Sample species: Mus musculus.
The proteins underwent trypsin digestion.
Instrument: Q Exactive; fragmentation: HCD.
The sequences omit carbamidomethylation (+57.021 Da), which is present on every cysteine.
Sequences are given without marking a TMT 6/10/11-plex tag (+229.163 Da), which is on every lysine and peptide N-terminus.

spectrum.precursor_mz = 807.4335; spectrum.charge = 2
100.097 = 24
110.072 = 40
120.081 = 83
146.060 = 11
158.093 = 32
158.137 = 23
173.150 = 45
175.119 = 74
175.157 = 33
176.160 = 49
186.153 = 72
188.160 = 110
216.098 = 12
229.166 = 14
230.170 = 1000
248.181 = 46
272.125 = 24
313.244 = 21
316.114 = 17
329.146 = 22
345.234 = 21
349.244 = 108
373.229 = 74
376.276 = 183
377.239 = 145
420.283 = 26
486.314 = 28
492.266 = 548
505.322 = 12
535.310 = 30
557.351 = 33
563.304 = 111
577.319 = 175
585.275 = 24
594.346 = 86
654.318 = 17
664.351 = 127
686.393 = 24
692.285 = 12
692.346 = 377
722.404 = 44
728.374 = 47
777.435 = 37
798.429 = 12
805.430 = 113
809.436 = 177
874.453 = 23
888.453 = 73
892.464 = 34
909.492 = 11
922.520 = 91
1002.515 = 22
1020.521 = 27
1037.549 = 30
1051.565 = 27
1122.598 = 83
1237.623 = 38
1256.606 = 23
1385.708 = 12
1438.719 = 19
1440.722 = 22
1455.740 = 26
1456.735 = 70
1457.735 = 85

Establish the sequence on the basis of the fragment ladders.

Precursor m/z 807.4335 at 2+ works out to 1612.852 Da neutral mass.

Take water plus a proton (19.018) as the start and read the y series from the C-terminus:
y1 376.276: +357.258 = K(+229.16)
y(n) 594.346: +218.070 = a gap consistent with A + M(+15.99), or M + S
y(n) 722.404: +128.058 = Q
y(n) 809.436: +87.032 = S
y(n) 922.520: +113.084 = L/I
y(n) 1051.565: +129.045 = E
y(n) 1122.598: +71.033 = A
y(n) 1237.623: +115.025 = D
Beyond the last y ion, up to the whole peptide (MH+): 376.24 = F with the terminal +229.16

b series, N-terminal end first, starting from the mass of a proton (1.007):
b1 377.239: +376.232 = F with the terminal +229.16
b2 492.266: +115.027 = D
b3 563.304: +71.038 = A
b4 692.346: +129.042 = E
b5 805.430: +113.084 = L/I
b6 892.464: +87.034 = S
b7 1020.521: +128.057 = Q
What is left from the last b ion to MH+ less water: 575.33 = a stretch of undetermined residues

Sequence with mass gaps: FDAELSQ[218.070]K. L is written for L/I.

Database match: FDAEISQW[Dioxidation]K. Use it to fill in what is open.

W[Dioxidation] weighs 218.069, for the gap of 218.070.
The peptide's calculated mass is 1612.850 Da.

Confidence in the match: probable, 90%
Matched peaks: 376.276 y1, 594.346 y2, 722.404 y3, 809.436 y4, 922.520 y5, 1051.565 y6, 1122.598 y7, 1237.623 y8, 377.239 b1, 492.266 b2, 563.304 b3, 692.346 b4, 805.430 b5, 892.464 b6, 1020.521 b7, 577.319 y2-NH3, 874.453 b6-H2O, 1002.515 b7-H2O, 349.244 a1, 535.310 a3, 664.351 a4, 777.435 a5, 798.429 precursor-H2O(2+), 216.098 int. SQ, 316.114 int. DAE, 120.081 immonium F, 230.170 tag ion